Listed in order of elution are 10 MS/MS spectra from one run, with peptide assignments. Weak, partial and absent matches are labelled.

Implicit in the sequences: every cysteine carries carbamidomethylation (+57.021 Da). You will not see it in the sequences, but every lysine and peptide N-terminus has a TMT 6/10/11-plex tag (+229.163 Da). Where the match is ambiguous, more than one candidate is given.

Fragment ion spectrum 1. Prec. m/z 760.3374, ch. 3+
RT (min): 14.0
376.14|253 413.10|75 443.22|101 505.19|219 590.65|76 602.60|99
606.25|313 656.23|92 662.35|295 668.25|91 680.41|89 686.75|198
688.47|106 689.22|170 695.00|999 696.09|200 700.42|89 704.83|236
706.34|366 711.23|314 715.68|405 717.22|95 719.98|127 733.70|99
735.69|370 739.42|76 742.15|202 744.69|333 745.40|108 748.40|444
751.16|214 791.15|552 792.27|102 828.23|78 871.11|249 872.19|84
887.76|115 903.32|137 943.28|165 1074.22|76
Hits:
1) SNSSDAPGEESSS[+79.9663]ETEK 40%
2) SNSSDAPGEES[+79.9663]SSETEK 30%
3) SNSSDAPGEESS[+79.9663]SETEK 20%
The fragments leave the site open.
Species: Mus musculus | Observed mass: 2277.990 Da
Matched peaks (best match): 376.14: y1 | 413.10: b2-H2O | 505.19: y2 | 606.25: y3 | 668.25: y9^2 | 680.41: b12-H2O^2 | 689.22: b12^2 | 717.22: y4-H2O | 744.69: y11^2 | 791.15: b6 | 792.27: b6 isotope | 828.23: b14-H2O^2 | 887.76: b15^2 | 903.32: b16-H3PO4^2 | 943.28: b16-H2O^2 | 1074.22: b9

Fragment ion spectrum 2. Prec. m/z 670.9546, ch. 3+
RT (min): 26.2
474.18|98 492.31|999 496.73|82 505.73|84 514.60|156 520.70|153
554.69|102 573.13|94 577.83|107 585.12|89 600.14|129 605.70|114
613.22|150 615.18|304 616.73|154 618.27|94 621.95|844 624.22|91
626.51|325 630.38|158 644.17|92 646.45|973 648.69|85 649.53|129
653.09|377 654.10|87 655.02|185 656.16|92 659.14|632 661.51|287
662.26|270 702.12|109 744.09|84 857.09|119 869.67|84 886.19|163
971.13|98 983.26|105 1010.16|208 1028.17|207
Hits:
1) SS[+79.9663]DEENGPPSSPDLDR 65%
2) S[+79.9663]SDEENGPPSSPDLDR 25%
The fragments leave the site open.
Species: Mus musculus | Observed mass: 2009.842 Da
Matched peaks (best match): 492.31: y9^2 | 520.70: y10^2 | 577.83: y11^2 | 615.18: y5 | 649.53: b11-H3PO4^2 | 655.02: b10^2 | 702.12: y6 | 857.09: b5 | 869.67: b15-H3PO4^2 | 886.19: y8 | 971.13: b6 | 983.26: y9 | 1010.16: b7-H2O | 1028.17: b7

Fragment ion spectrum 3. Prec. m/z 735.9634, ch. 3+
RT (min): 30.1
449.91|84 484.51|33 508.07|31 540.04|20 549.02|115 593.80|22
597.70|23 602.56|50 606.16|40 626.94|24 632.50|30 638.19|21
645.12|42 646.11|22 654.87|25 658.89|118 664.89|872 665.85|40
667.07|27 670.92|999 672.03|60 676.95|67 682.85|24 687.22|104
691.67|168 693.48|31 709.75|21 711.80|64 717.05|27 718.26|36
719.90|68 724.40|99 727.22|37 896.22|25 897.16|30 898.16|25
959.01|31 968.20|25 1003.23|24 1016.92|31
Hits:
1) DLTHSDS[+79.9663]ES[+79.9663]SLHMSDR 40%
2) DLTHSDS[+79.9663]ESS[+79.9663]LHMSDR 35%
3) DLTHSDSES[+79.9663]S[+79.9663]LHMSDR 5%
4) DLTHSDS[+79.9663]ESSLHMS[+79.9663]DR 5%
The fragments leave the site open.
Species: Mus musculus | Observed mass: 2204.868 Da
Matched peaks (best match): 449.91: b6^2 | 508.07: y4 | 549.02: b8-H3PO4^2 | 632.50: b9-H3PO4^2 | 654.87: y10^2 | 959.01: b14^2

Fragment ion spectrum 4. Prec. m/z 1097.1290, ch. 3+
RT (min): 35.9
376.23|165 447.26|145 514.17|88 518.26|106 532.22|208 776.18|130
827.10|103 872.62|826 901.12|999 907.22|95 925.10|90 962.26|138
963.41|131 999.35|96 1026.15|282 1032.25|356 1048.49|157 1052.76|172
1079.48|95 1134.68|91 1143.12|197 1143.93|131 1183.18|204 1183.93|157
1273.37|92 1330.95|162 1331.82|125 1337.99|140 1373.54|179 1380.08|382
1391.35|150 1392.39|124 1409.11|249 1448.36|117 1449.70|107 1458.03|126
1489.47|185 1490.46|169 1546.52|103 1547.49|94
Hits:
1) NSTPS[+79.9663]EPDS[+79.9663]GQGPPAEEEEGEEEAAK 35%
2) NST[+79.9663]PSEPDS[+79.9663]GQGPPAEEEEGEEEAAK 25%
3) NS[+79.9663]TPSEPDS[+79.9663]GQGPPAEEEEGEEEAAK 15%
4) NST[+79.9663]PS[+79.9663]EPDSGQGPPAEEEEGEEEAAK 10%
The fragments leave the site open.
Species: Mus musculus | Observed mass: 3288.365 Da
Matched peaks (best match): 376.23: y1 | 447.26: y2 | 514.17: b3-H2O | 518.26: y3 | 532.22: b3 | 872.62: y14^2 | 901.12: y15^2 | 1134.68: y19^2 | 1183.18: y20^2 | 1330.95: y22^2 | 1337.99: b23-H3PO4^2 | 1373.54: b24-H3PO4^2 | 1458.03: b25^2 | 1489.47: b11 | 1490.46: b11 isotope | 1546.52: b12 | 1547.49: b12 isotope

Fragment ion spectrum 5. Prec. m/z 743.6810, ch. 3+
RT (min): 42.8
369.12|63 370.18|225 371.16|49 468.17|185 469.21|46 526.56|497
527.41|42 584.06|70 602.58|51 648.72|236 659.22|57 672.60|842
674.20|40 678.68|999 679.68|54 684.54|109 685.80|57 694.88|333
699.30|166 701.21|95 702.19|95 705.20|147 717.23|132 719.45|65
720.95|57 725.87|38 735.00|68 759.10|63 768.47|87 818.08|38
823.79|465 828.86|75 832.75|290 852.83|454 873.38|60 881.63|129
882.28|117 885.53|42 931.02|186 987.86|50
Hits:
1) AS[+79.9663]PSS[+79.9663]DEDKPEVPPR 50%
2) AS[+79.9663]PS[+79.9663]SDEDKPEVPPR 30%
3) ASPS[+79.9663]S[+79.9663]DEDKPEVPPR 15%
The fragments leave the site open.
Species: Mus musculus | Observed mass: 2228.021 Da
Matched peaks (best match): 369.12: y3 | 370.18: b2-H3PO4 | 371.16: b2-H3PO4 isotope | 468.17: y4 or b2 | 526.56: y7^2 | 584.06: y8^2 | 648.72: y9^2 | 719.45: b9-H3PO4^2 | 768.47: b9^2 | 823.79: y12-H2O^2 | 881.63: y13^2 or b11^2 | 882.28: b12-H3PO4^2 | 931.02: b12^2

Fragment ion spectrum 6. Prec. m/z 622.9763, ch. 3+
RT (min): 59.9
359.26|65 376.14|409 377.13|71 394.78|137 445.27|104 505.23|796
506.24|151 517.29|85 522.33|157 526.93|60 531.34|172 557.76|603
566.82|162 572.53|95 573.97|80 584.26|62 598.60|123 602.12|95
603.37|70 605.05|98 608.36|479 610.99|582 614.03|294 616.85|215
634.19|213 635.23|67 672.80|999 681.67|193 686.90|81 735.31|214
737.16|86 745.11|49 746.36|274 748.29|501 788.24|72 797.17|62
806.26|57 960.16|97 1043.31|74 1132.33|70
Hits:
1) GSITEY[+79.9663]TATEEK 45%
2) GSIT[+79.9663]EYTATEEK 35%
3) GS[+79.9663]ITEYTATEEK 10%
4) GSITEYT[+79.9663]ATEEK 5%
The fragments leave the site open.
Species: Mus musculus | Observed mass: 1865.907 Da
Matched peaks (best match): 376.14: y1 | 377.13: y1 isotope | 445.27: y6-H2O^2 | 505.23: y2 | 506.24: y2 isotope | 522.33: b7-H2O^2 | 531.34: b7^2 | 557.76: b8-H2O^2 | 566.82: b8^2 or y7-H2O^2 | 608.36: b9-H2O^2 | 634.19: y3 | 635.23: y3 isotope | 672.80: b10-H2O^2 | 681.67: b10^2 or y9-H2O^2 | 735.31: y4 | 737.16: b11-H2O^2 | 746.36: b11^2 | 788.24: y5-H2O | 806.26: y5 | 1043.31: b7-H2O | 1132.33: b8

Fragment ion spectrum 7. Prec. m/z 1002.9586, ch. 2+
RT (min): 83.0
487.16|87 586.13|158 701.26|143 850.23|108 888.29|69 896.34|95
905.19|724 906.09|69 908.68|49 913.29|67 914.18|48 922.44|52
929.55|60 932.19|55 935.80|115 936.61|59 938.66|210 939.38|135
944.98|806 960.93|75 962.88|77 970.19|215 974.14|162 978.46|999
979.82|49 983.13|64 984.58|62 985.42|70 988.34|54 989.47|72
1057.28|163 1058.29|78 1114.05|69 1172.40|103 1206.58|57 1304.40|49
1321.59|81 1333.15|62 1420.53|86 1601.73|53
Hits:
1) TSS[+79.9663]FTDQLDDVTPNR 30%
2) TS[+79.9663]SFTDQLDDVTPNR 25%
3) TSSFT[+79.9663]DQLDDVTPNR 25%
4) T[+79.9663]SSFTDQLDDVTPNR 20%
The fragments leave the site open.
Species: Mus musculus | Observed mass: 2003.903 Da
Matched peaks (best match): 487.16: y4 or b3-H3PO4 | 586.13: y5 | 701.26: y6 | 850.23: b6-H3PO4 | 978.46: b7-H3PO4 | 1057.28: y9 | 1172.40: y10 | 1206.58: b9-H3PO4 | 1304.40: b9 | 1321.59: b10-H3PO4 | 1420.53: y12 or b11-H3PO4

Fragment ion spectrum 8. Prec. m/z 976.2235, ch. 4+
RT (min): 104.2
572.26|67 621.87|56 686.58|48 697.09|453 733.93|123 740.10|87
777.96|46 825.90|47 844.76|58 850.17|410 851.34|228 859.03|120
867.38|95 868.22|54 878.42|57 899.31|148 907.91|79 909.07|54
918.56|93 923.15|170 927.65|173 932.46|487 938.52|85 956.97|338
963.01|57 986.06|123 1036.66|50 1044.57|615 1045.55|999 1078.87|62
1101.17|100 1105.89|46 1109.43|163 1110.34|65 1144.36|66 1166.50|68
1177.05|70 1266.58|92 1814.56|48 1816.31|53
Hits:
1) TAST[+79.9663]PTPPQTGGS[+79.9663]LEPQPNGESPQVAVIIRPDDR 10%
2) TAST[+79.9663]PT[+79.9663]PPQTGGSLEPQPNGESPQVAVIIRPDDR 10%
3) TAS[+79.9663]TPTPPQTGGS[+79.9663]LEPQPNGESPQVAVIIRPDDR 5%
4) TAST[+79.9663]PTPPQT[+79.9663]GGSLEPQPNGESPQVAVIIRPDDR 5%
The fragments leave the site open.
Observed mass: 3900.865 Da
Matched peaks (best match): 572.26: b4-H3PO4 | 621.87: y17^3 | 697.09: y19^3 | 740.10: y20^3 | 859.03: b15-H3PO4^2 | 867.38: b7-H3PO4 or y7-NH3 | 923.15: y17-H2O^2 | 932.46: y17^2 | 1036.66: y9-H2O | 1044.57: y19^2 | 1109.43: y20^2 | 1814.56: b15

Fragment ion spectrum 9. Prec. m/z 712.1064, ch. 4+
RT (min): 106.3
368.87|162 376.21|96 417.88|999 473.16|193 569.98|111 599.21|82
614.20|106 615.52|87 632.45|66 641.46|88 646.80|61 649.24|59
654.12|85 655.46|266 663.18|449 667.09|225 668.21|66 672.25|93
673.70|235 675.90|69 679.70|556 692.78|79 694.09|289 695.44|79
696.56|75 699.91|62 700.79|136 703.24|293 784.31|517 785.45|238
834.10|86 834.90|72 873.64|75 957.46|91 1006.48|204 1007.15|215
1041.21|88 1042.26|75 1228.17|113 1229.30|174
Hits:
1) VSSAPIPCPS[+79.9663]PSPAPSAVPS[+79.9663]PPK 50%
2) VSSAPIPCPSPS[+79.9663]PAPSAVPS[+79.9663]PPK 30%
The fragments leave the site open.
Species: Mus musculus | Observed mass: 2844.396 Da
Matched peaks (best match): 368.87: y5-H3PO4^2 or y4^2 | 376.21: y1 | 417.88: y5^2 | 473.16: y2 | 692.78: b11-H2O^2 | 784.31: b6 | 785.45: b6 isotope | 834.10: y5 | 1006.48: b18^2 | 1041.21: b8

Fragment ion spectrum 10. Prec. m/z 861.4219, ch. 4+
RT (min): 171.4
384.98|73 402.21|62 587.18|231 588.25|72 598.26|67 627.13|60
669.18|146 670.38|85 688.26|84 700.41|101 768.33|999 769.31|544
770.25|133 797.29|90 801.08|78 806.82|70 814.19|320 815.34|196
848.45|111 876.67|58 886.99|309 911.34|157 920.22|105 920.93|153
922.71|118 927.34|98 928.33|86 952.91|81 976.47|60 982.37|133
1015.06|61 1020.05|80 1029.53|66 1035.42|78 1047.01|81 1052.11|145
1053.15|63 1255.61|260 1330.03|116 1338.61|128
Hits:
1) TVPAAVPGICFLS[+79.9663]GGM[+15.9949]SEEDATLNLNAINR 40%
2) TVPAAVPGICFLSGGM[+15.9949]S[+79.9663]EEDATLNLNAINR 35%
3) TVPAAVPGICFLSGGM[+15.9949]SEEDAT[+79.9663]LNLNAINR 15%
The fragments leave the site open.
Species: Mus musculus | Observed mass: 3441.658 Da
Matched peaks (best match): 587.18: y5 | 588.25: y5 isotope | 598.26: b4 | 669.18: b5 | 700.41: y6 | 768.33: b6 | 769.31: b6 isotope | 797.29: y7-NH3 | 814.19: y7 | 815.34: y7 isotope | 911.34: y17^2 | 927.34: y8 | 1035.42: b9

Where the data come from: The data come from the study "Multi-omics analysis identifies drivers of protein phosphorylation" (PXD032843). The specimen is from Mus musculus. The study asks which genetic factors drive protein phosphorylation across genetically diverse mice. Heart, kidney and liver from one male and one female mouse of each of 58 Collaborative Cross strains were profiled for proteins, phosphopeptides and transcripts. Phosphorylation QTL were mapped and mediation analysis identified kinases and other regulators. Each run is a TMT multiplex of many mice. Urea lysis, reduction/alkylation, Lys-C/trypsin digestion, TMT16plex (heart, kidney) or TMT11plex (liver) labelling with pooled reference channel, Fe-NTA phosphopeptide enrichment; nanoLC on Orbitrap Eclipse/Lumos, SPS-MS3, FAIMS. Sample details: strain: Collaborative Cross strains (mixed in multiplex); material: liver; treatment: fasted 6 hours; extract: Fe-NTA phosphopeptide enrichment; multiplexed samples: male and female mice of 58 Collaborative Cross strains plus pooled reference. The peptides come from proteins digested with trypsin. Fragmentation type: CID. MS2 resolution: low (0.5 m/z tolerance).